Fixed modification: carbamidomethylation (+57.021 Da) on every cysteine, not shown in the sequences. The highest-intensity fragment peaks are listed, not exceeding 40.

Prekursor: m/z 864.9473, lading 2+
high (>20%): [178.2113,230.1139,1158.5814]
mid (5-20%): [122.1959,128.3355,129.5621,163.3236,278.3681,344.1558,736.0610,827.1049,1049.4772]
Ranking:
  TQNVKPPATTNTNTNK (possible)
Observed mass: 1727.880 Da
Labelled peaks: 1158.5814 (y11), 230.1139 (b2), 344.1558 (b3)

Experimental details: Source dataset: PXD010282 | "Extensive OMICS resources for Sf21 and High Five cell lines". The study's record names Spodoptera frugiperda and Trichoplusia ni. Sample conditions: strain: High Five; material: cells; extract: tryptic peptides, high pH reversed-phase prefractionated; method: MaxQuant Andromeda peak list, HCD FTMS. Digestion of the proteins employed trypsin. Processing: isotope clusters collapsed and converted to charge 1; other peaks left as measured.